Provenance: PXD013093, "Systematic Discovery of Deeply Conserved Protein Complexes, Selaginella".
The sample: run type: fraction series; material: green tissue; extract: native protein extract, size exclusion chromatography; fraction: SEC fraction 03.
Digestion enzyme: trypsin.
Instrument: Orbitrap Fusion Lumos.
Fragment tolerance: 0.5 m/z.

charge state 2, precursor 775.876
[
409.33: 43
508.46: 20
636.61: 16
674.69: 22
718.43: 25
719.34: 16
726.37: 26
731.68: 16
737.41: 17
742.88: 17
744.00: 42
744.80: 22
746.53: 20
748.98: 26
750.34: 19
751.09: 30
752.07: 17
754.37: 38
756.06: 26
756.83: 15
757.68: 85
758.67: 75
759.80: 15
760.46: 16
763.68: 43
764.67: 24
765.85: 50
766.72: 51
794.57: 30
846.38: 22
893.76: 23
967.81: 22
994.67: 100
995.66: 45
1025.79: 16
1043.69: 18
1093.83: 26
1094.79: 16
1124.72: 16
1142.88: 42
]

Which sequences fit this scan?
EAEQVTEQQVSFR (99%)

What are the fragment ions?
409.33 y3, 508.46 y4, 636.61 y5, 893.76 y7, 994.67 y8, 1093.83 y9, 1043.69 b9, 1142.88 b10, 746.53 y6-H2O, 1025.79 b9-H2O, 1124.72 b10-H2O, 766.72 precursor-H2O++, 995.66 y8 M+1, 1094.79 y9 M+1

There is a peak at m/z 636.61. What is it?
The peak at m/z 636.61 is the ion y5, which here means the last 5 residues (QVSFR), charge 1+.